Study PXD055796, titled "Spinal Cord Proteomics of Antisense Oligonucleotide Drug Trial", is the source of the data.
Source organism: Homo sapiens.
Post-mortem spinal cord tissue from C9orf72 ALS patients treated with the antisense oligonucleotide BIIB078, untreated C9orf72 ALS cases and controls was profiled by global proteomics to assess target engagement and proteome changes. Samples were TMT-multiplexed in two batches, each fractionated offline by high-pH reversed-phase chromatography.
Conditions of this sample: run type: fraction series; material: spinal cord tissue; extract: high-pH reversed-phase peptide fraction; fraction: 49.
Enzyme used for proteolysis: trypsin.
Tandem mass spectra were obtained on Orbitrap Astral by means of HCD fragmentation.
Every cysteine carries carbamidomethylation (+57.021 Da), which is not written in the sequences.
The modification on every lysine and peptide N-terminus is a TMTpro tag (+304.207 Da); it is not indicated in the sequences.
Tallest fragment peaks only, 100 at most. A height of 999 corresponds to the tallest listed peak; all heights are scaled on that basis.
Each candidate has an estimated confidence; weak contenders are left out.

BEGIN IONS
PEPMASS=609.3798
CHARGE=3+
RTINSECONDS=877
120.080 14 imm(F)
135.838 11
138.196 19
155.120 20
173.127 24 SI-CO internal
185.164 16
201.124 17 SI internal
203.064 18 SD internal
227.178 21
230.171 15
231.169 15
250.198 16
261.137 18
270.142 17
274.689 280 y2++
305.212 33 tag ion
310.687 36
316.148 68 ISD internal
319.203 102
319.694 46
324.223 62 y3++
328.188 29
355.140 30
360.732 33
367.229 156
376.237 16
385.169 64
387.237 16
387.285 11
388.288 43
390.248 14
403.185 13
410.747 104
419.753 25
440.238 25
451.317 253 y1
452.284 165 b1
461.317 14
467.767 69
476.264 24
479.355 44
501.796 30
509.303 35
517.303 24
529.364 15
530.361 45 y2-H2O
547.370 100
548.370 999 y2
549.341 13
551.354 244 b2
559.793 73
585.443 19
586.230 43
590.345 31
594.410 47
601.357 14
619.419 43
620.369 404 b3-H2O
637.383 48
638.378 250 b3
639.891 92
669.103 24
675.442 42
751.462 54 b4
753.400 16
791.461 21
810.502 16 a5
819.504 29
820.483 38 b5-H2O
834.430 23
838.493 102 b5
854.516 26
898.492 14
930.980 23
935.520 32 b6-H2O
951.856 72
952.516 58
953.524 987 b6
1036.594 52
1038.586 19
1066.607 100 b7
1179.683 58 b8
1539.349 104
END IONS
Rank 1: FVSISDLLVPK (secure)
Calculated monoisotopic mass: 1825.1210 Da | Intensity explained: 66% | Protein match: Rab GDP dissociation inhibitor beta (GDI2, P50395) | Protein positions: 380-390 | Species: Homo sapiens